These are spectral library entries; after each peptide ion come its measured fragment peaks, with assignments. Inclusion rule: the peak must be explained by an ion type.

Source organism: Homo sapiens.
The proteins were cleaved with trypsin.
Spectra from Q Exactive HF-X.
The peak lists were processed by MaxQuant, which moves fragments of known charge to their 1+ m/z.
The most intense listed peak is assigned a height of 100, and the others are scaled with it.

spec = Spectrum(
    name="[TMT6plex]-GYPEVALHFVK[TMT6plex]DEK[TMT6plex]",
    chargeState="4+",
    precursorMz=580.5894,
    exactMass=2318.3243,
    mz_values=[102.055, 110.072, 120.081, 136.076, 199.108, 223.156, 227.103, 230.171, 251.151, 257.140, 285.135, 287.194, 322.188, 376.277, 398.220, 422.261, 450.256, 473.293, 487.310, 505.320, 547.310, 572.362, 620.347, 648.357, 676.352, 719.432, 747.427, 775.421, 846.458, 959.543, 977.606, 1076.674, 1223.744, 1360.804],
    intensity_values=[12, 91, 27, 77, 3, 3, 7, 100, 5, 9, 9, 15, 4, 21, 2, 18, 53, 3, 3, 14, 5, 9, 7, 12, 60, 4, 9, 21, 20, 5, 8, 17, 25, 9],
    label=["immonium E", "immonium H", "immonium F", "immonium Y", "int(PE-CO)", "int(LH-CO)", "int(PE)", "cleaved tag", "int(LH)", "int(HF-CO)", "int(HF)", "b1+", "int(ALH)", "y1+", "int(LHF)", "a2+", "b2+", "int(K[TMT6plex]D)", "y2-H2O+", "y2+", "b3+", "int(VK[TMT6plex]D)", "y3+", "a4+", "b4+", "int(FVK[TMT6plex]D)", "a5+", "b5+", "b6+", "b7+", "y4+", "y5+", "y6+", "y7+"]
)
Probability correct: 0.99

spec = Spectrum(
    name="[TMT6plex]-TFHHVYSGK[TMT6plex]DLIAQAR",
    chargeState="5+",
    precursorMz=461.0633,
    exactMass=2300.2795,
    mz_values=[101.071, 110.072, 112.087, 120.081, 136.076, 158.093, 172.108, 175.119, 200.103, 209.140, 223.130, 229.130, 230.171, 237.135, 246.157, 271.141, 331.219, 356.205, 357.189, 374.216, 428.226, 445.253, 450.292, 473.293, 478.288, 502.321, 507.773, 530.315, 551.289, 558.337, 587.352, 615.346, 665.383, 724.411, 752.406, 823.479, 851.474, 1083.561, 1515.851, 1612.868, 1630.878, 1715.969, 1743.962],
    intensity_values=[2, 81, 3, 3, 8, 9, 1, 21, 11, 8, 2, 8, 20, 6, 10, 2, 5, 1, 7, 21, 7, 74, 2, 2, 15, 2, 4, 8, 1, 9, 17, 100, 3, 33, 91, 15, 32, 6, 10, 2, 53, 3, 3],
    label=["immonium Q", "immonium H", "immonium R-NH3", "immonium F", "immonium Y", "y1-NH3+", "int(AQ-CO)", "y1+", "int(AQ)", "int(HV-CO)", "y4++", "y2-NH3+", "cleaved tag", "int(HV)", "y2+", "int(AQA)", "b1+", "y3-H2O+", "y3-NH3+", "y3+", "y4-NH3+", "y4+", "a2+", "int(K[TMT6plex]D)", "b2+", "int(SGK[TMT6plex])", "b6++", "int(GK[TMT6plex]D)", "b7++", "y5+", "a3+", "b3+", "int(YSGK[TMT6plex])", "a4+", "b4+", "a5+", "b5+", "b7-H2O+", "b9+", "b10-H2O+", "b10+", "a11+", "b11+"]
)
Probability correct: 0.99

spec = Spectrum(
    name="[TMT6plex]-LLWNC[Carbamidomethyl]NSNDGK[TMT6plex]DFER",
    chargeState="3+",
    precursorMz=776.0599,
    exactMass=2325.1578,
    mz_values=[102.055, 112.087, 120.081, 133.043, 158.093, 159.092, 175.120, 230.171, 304.162, 315.260, 343.255, 428.345, 451.231, 456.340, 530.315, 566.258, 614.424, 642.420, 756.464, 916.493, 963.513, 980.539, 1030.542, 1095.567, 1296.645, 1346.640, 1570.716, 1853.816, 1870.841, 1875.950, 1966.900, 1983.927, 2326.173],
    intensity_values=[10, 5, 16, 7, 4, 12, 40, 100, 3, 21, 40, 4, 37, 32, 6, 3, 4, 11, 10, 3, 2, 50, 3, 3, 3, 6, 4, 3, 9, 7, 3, 9, 49],
    label=["immonium E", "immonium R-NH3", "immonium F", "immonium C(cam)", "y1-NH3+", "immonium W", "y1+", "cleaved tag", "y2+", "a1+", "b1+", "a2+", "y3+", "b2+", "int(DGK[TMT6plex])", "y4+", "a3+", "b3+", "b4+", "b5+", "y6-NH3+", "y6+", "b6+", "y7+", "y9+", "b9+", "y11+", "y13-NH3+", "y13+", "b12+", "y14-NH3+", "y14+", "p+"]
)
Probability correct: 0.99